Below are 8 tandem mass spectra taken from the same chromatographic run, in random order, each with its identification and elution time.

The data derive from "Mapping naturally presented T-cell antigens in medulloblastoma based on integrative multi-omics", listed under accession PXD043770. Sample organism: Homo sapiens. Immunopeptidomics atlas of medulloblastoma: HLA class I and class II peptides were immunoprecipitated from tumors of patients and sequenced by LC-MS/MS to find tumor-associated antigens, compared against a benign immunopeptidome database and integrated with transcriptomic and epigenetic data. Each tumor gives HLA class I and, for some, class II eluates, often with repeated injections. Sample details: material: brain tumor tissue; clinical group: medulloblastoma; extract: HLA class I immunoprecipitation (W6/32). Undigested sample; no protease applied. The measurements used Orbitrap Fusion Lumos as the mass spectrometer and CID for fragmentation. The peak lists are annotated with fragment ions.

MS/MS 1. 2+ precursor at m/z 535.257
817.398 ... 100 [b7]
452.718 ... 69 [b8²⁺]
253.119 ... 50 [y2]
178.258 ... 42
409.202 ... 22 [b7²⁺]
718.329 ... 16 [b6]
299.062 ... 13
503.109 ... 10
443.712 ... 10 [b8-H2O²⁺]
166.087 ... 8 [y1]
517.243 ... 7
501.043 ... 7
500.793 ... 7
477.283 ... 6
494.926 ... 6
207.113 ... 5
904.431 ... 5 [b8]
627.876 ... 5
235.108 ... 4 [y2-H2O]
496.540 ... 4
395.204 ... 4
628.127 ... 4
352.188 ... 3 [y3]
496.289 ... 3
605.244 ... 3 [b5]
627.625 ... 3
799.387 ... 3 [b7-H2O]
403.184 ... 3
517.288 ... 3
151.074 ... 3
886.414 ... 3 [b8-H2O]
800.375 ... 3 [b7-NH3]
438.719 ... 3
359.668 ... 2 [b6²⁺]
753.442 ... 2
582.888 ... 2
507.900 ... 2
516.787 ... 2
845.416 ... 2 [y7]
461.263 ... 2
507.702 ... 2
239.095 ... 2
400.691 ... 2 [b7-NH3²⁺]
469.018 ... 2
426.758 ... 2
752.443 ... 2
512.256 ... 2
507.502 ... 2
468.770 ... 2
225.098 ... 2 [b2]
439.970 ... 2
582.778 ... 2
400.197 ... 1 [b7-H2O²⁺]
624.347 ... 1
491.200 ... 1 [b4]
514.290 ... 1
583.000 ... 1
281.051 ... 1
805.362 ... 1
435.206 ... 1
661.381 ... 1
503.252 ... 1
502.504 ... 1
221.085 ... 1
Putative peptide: SHHENLVSF 99%
Eluted at 36.6 min

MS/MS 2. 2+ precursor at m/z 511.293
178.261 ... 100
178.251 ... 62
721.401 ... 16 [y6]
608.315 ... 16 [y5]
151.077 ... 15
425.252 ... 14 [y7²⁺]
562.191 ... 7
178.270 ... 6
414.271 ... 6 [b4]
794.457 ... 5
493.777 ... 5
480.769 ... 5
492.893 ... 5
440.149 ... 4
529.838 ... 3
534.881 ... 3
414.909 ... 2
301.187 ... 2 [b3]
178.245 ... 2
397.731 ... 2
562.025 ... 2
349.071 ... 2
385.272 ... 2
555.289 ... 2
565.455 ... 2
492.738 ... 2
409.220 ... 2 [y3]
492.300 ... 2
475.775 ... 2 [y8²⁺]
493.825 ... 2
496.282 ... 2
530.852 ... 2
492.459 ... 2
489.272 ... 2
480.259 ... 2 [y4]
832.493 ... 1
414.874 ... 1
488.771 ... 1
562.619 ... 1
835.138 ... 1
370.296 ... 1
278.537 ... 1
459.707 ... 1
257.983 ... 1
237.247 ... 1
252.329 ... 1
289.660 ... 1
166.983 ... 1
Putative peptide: ATKIQASFR 99%
Eluted at 25.8 min

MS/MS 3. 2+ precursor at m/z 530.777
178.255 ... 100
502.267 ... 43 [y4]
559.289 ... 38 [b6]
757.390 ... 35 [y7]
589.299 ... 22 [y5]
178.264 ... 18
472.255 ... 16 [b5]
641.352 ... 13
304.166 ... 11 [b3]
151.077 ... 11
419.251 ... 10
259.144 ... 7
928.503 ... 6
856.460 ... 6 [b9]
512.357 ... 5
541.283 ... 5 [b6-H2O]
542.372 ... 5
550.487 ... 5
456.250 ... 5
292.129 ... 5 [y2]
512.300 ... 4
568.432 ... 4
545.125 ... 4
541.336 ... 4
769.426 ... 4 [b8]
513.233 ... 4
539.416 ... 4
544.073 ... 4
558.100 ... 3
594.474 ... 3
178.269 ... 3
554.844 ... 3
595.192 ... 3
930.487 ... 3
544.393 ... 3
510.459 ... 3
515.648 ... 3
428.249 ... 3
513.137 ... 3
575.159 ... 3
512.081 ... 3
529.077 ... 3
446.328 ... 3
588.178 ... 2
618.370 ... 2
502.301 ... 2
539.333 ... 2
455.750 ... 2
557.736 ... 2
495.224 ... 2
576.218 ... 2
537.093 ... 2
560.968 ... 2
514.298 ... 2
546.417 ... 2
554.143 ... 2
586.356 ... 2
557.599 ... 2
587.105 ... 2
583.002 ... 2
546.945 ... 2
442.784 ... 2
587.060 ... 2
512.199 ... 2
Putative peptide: GVFPASPLSW 99%
Eluted at 87.7 min

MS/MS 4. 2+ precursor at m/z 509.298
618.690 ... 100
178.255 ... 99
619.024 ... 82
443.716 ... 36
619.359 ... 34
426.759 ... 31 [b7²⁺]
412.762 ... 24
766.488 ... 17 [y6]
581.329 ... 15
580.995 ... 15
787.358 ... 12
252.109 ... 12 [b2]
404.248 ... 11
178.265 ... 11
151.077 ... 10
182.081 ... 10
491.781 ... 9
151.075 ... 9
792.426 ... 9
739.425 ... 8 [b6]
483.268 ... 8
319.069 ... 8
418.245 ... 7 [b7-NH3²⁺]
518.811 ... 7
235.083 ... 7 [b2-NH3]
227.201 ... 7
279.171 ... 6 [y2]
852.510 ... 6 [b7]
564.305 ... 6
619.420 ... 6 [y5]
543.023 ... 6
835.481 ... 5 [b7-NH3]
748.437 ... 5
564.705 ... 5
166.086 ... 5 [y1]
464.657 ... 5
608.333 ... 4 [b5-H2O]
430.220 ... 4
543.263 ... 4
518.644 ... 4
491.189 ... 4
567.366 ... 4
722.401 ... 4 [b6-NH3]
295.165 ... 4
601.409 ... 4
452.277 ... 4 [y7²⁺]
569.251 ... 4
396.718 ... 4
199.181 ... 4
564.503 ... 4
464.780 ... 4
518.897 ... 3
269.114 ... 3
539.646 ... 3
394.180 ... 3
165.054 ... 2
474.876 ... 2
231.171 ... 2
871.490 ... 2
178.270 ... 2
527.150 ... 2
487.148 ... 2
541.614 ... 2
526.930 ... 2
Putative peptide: NHFKVLIF 99%
Eluted at 58.8 min

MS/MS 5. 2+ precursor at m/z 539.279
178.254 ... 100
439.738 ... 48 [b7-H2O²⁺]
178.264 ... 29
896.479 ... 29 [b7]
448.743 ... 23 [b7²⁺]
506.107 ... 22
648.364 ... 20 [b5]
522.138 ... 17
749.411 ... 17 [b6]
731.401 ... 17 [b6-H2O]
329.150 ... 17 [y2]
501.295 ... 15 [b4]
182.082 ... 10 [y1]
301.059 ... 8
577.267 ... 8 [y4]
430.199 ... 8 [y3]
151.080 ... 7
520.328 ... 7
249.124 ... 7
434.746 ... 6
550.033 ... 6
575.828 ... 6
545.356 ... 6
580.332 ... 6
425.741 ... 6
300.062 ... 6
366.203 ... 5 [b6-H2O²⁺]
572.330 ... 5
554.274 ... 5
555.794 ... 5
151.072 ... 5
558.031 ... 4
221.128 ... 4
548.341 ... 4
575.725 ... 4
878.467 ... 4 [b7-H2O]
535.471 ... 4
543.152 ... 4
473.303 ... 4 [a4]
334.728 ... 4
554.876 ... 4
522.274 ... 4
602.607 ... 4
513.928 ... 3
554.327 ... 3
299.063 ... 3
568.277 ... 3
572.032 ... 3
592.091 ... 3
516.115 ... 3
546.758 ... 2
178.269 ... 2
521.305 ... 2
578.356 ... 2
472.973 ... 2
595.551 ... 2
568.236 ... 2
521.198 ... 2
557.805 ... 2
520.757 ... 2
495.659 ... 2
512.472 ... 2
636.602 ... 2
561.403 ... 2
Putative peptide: HHLLFTFY 98%
Eluted at 65.1 min

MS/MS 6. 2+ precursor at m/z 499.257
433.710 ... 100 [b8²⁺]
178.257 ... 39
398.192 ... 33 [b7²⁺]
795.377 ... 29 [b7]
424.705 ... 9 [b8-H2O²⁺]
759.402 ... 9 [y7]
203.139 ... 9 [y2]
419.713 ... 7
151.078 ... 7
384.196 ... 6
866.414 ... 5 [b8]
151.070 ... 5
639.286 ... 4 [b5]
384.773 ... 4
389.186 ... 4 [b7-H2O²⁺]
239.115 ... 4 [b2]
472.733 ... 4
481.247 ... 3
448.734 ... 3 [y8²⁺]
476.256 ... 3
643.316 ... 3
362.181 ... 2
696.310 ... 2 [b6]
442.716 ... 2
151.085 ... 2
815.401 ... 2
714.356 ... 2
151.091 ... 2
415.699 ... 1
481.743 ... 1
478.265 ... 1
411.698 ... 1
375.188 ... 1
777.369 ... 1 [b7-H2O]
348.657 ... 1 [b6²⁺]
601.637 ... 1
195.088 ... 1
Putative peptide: THREDGVAL 99%
Eluted at 23.4 min

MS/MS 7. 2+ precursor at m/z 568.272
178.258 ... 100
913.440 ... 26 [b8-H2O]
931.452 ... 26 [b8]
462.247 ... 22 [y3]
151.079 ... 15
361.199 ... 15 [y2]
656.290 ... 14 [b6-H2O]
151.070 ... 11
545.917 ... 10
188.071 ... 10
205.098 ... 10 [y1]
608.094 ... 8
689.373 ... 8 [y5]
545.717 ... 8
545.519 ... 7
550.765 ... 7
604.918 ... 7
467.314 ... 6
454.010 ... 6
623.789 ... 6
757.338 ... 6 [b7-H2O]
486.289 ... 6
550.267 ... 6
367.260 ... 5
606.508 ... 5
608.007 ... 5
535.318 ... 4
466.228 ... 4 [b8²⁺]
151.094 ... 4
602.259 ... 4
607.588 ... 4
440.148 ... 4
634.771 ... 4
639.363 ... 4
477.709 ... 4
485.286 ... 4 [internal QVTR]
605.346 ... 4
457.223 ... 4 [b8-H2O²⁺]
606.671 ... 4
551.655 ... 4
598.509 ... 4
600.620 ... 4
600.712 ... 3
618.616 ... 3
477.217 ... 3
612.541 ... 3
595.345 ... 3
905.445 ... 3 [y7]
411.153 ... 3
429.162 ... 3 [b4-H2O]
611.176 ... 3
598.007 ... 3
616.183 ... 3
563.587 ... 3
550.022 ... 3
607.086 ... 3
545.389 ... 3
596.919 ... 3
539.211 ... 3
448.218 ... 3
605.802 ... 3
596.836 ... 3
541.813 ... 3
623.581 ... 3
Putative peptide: ETSEQVTRW 99%
Eluted at 35.9 min

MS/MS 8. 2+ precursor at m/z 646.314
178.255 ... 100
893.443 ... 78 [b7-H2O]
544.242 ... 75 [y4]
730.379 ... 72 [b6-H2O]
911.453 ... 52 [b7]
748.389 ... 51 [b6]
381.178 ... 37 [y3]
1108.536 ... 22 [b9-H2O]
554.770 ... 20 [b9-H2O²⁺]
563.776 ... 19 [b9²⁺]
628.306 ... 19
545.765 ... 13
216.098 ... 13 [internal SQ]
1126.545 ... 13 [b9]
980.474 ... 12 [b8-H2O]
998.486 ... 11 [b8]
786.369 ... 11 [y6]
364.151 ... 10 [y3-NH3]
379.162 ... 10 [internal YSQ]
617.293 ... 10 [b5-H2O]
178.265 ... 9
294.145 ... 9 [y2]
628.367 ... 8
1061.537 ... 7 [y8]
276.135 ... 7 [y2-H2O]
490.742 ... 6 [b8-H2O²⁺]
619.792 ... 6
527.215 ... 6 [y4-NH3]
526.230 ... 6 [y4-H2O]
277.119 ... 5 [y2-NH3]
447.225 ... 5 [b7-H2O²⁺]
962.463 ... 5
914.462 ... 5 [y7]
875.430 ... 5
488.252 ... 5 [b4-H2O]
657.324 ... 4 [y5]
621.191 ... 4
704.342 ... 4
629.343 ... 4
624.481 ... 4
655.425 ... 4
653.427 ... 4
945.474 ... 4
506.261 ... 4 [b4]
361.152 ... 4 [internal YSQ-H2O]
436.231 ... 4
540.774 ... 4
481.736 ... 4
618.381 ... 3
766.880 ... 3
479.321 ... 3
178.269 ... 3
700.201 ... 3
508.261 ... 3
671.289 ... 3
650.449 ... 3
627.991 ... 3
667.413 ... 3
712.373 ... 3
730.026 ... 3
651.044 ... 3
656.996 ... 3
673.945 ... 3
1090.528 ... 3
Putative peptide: ETFKEIYSQF 99%
Eluted at 63.9 min